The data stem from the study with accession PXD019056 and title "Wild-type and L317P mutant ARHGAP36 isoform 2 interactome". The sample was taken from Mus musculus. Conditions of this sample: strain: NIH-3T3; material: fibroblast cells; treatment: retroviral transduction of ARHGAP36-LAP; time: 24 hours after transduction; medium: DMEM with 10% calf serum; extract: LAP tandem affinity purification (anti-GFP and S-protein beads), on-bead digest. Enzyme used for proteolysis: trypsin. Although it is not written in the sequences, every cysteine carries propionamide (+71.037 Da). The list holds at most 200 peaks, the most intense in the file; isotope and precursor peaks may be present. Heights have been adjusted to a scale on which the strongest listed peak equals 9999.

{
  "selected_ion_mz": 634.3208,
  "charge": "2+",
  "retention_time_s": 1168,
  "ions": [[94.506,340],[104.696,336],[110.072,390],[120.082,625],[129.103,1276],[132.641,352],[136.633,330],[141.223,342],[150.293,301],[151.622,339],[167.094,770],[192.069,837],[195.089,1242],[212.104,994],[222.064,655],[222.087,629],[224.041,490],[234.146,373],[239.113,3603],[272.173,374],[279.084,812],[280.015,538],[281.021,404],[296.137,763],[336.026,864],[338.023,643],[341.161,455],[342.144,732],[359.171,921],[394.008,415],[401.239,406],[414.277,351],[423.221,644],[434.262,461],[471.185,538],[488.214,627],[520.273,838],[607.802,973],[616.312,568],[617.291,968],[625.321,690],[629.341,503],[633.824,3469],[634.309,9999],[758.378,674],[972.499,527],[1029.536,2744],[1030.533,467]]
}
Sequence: THGTLESVNGPR, 90%
Elemental formula: C52H86N18O19
Theoretical neutral mass: 1266.6317 Da
Intensity explained: 23%
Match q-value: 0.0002
Annotated peaks:
m/z 272.173: y2
m/z 629.341: y6
m/z 758.378: y7
m/z 972.499: y9
m/z 1029.536: y10
m/z 239.113: b2
m/z 296.137: b3
m/z 625.321: p-H2O 2+
m/z 110.072: imm(H)
m/z 1030.533: y10 M+1